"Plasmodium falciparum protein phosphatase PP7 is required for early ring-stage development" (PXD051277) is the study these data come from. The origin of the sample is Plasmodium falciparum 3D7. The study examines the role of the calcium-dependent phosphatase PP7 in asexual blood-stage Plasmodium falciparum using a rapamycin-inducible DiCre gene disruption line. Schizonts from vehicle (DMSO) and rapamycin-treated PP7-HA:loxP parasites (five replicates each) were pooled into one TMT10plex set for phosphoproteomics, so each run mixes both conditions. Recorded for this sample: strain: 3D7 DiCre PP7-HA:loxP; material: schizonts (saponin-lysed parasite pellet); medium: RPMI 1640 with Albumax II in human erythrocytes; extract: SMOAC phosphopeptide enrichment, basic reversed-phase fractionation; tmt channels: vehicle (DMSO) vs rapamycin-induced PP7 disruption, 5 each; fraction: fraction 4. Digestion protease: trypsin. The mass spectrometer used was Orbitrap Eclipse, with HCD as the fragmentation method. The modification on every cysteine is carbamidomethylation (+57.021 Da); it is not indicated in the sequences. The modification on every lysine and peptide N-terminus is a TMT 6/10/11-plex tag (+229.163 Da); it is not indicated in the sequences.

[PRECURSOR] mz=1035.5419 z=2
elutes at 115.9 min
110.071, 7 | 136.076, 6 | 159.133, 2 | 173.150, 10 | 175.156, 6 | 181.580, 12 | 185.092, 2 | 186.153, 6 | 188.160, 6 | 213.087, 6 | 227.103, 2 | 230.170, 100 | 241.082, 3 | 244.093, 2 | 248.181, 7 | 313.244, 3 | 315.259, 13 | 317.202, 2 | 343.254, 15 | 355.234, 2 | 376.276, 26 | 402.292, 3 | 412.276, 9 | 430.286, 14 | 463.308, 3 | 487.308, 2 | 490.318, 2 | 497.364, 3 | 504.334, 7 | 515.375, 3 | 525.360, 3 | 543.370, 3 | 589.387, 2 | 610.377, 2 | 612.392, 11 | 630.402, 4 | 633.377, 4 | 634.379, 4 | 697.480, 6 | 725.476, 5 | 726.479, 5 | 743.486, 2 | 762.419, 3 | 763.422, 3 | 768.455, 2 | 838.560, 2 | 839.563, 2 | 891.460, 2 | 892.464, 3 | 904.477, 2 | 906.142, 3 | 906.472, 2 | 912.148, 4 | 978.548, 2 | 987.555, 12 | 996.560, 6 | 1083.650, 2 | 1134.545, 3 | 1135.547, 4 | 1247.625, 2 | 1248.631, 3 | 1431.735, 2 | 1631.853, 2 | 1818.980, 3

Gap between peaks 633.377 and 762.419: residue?
With a residue mass of 129.043, glutamate (E) matches the gap of 129.042.

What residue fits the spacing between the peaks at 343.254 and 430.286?
gap=87.032; residue=serine (S); residue mass=87.032

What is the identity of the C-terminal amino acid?
K, lysine.

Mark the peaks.
y_1 376.276
y_2 504.334
y_3 633.377
y_4 762.419
y_5 891.460
y_7 1134.545
y_8 1247.625
b_1 343.254
b_2 430.286
b_3 543.370
y_2-NH3 487.308
b_2-H2O 412.276
b_3-H2O 525.360
b_4-H3PO4 612.392
b_5-H3PO4 725.476
b_6-H3PO4 838.560
a_1 315.259
a_2 402.292
a_3 515.375
cleaved tag 230.170

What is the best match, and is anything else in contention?
LSIS(ph)IINEEEEQK (prob. 99%)

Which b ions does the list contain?
b1, b2 and b3.

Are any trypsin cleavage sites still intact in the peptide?
Zero.

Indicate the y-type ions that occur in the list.
y1, y2, y3, y4, y5, y7 and y8.